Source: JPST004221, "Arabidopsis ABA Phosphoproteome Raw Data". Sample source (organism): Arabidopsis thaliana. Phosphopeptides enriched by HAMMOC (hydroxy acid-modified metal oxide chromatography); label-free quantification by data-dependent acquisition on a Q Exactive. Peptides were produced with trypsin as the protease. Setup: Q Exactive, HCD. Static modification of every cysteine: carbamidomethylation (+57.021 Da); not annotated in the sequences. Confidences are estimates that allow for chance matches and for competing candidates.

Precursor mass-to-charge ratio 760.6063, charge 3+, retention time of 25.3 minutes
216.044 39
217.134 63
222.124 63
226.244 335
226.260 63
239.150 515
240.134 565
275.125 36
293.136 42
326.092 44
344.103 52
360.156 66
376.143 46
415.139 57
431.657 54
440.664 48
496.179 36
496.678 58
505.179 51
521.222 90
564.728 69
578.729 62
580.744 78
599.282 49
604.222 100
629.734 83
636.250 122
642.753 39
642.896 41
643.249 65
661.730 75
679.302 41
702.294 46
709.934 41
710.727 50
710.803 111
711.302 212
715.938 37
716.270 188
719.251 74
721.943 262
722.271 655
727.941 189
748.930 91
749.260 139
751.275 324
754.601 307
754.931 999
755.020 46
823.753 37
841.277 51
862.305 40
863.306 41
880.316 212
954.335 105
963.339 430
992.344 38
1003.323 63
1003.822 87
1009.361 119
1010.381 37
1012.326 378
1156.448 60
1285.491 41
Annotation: b2-H2O = 239.150, b2-NH3 = 240.134, y2-H2O = 275.125, y2 = 293.136, int(PFD) = 360.156, y6^2 = 376.143, y7-H2O^2 = 431.657, y7^2 = 440.664, y8-H2O^2 = 496.179, y8-NH3^2 = 496.678, y8^2 = 505.179, y4 = 521.222, b5-NH3 = 599.282, y10-H3PO4^2 = 604.222, y5 = 636.250, y11-H3PO4^2 = 661.730, y11^2 = 710.727, y12-H3PO4^2 = 719.251, p-H3PO4^3 = 727.941, y6 = 751.275, p-H2O^3 = 754.601, p-NH3^3 = 754.931, y13-H2O^2 = 823.753, y14-H3PO4^2 = 841.277, y7-H2O = 862.305, y7-H2O 13C = 863.306, y7 = 880.316, y16-H3PO4^2 = 963.339, y8-NH3 = 992.344, y16-H2O^2 = 1003.323, y16-NH3^2 = 1003.822, y8 = 1009.361, y16^2 = 1012.326
Candidate: QKPFDEDDS(ph)EEEDDNNHH, probability 99%
Modified residues: phosphorylation on S9
Chemical formula: C88H123N26O44P
Bond coverage: 8 of 17
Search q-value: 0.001
Protein match: Protein phosphatase 1 regulatory subunit INH3 (INH3, Q8S8F7)
Position in protein: 67-84
Organism: Arabidopsis thaliana
Precursor neutral mass: 2278.797 Da
Order taken from the database: Q1-K2, P3-D7, D8-E10